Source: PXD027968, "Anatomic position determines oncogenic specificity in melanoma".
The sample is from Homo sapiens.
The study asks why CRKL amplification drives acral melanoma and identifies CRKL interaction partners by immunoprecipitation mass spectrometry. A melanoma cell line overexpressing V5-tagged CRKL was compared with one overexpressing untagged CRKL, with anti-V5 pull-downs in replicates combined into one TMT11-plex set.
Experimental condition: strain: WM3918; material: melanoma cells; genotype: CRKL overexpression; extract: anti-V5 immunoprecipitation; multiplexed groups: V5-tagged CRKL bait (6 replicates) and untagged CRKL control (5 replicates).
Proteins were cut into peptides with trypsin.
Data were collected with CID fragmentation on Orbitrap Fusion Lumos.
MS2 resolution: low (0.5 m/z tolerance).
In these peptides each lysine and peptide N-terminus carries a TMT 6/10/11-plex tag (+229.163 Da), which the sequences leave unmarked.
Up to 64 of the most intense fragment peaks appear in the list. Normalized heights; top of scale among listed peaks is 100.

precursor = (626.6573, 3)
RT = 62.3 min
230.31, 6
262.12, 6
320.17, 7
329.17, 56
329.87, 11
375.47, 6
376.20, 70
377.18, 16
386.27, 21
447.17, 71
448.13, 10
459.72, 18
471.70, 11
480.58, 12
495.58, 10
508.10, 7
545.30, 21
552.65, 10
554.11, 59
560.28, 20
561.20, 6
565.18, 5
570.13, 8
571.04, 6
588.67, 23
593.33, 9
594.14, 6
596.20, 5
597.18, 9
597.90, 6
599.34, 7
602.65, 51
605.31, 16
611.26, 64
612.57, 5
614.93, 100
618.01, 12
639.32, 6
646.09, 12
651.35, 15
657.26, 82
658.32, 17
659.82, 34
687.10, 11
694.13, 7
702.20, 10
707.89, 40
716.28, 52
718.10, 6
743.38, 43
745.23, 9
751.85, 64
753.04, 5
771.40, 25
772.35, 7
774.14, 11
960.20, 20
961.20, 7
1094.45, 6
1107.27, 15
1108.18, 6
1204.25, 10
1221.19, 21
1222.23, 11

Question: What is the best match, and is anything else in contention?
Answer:
#1 GGNNDSWM(ox)NPLAK	99%

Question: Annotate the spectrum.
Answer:
376.20 → y1+
447.17 → y2+
560.28 → y3+
657.26 → y4+
329.17 → y4++
771.40 → y5+
386.27 → y5++
459.72 → y6++
552.65 → y7++
596.20 → y8++
687.10 → b5+
774.14 → b6+
960.20 → b7+
480.58 → b7++
1107.27 → b8+
554.11 → b8++
611.26 → b9++
659.82 → b10++
716.28 → b11++
751.85 → b12++
639.32 → y4-H2O+
471.70 → b7-H2O++
545.30 → b8-H2O++
702.20 → y10-NH3++ or y10-H2O++
377.18 → y1+ 13C
448.13 → y2+ 13C
561.20 → y3+ 13C
658.32 → y4+ 13C
772.35 → y5+ 13C
961.20 → b7+ 13C
1108.18 → b8+ 13C